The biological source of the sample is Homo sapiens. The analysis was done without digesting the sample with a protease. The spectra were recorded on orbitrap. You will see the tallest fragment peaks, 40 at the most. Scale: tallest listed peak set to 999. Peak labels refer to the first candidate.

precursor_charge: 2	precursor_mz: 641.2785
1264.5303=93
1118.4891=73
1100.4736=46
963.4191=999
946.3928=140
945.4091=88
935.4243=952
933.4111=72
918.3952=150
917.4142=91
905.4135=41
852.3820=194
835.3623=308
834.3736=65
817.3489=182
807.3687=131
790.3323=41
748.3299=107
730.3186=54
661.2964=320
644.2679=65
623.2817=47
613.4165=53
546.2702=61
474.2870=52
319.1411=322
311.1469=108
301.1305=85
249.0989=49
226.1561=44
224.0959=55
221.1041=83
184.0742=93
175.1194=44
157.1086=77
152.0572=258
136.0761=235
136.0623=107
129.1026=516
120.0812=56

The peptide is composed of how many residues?
10 amino acid residues.

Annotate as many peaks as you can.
{"y2": 319.1411, "b4": 546.2702, "b5": 661.2964, "b6": 748.3299, "b7": 835.3623, "b8": 963.4191, "b9": 1100.4736, "y2-H2O": 301.1305, "b5-NH3": 644.2679, "b6-H2O": 730.3186, "b7-H2O": 817.3489, "b8-H2O": 945.4091, "b8-NH3": 946.3928, "a7": 807.3687, "a8": 935.4243, "immonium Y": 136.0761}

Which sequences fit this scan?
RPYEDSSQHY
Est. probability: 99%
Alternatives: none

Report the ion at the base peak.
The ion b8 gives the peak at m/z 963.4191; it corresponds to the first 8 residues (RPYEDSSQ), charge 1+.

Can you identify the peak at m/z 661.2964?
m/z 661.2964 is labelled b5, which refers to the first 5 residues (RPYED), charge 1+.

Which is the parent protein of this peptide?
Protein SSXT (SS18, Q15532), residues 312 to 321.